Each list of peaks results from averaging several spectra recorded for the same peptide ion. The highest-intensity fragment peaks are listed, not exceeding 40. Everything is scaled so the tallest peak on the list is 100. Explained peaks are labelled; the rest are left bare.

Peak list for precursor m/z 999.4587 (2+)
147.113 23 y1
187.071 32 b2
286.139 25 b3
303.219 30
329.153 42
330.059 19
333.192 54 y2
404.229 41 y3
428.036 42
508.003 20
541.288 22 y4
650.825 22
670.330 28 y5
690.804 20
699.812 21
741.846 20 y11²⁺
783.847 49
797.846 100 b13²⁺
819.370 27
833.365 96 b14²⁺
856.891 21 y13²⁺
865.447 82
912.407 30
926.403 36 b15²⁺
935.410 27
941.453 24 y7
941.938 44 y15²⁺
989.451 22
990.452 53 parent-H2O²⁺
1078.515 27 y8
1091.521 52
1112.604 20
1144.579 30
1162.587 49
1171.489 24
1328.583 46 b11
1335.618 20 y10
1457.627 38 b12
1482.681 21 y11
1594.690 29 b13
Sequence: DAVTEFEQHRDEHAWK (99%)
Matched intensity: 56%; Backbone bonds with an ion: 12 of 15; Source protein: Probable diguanylate cyclase DgcQ (dgcQ, P76330)

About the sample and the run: Origin (species): Escherichia coli. Peptides were fragmented with HCD.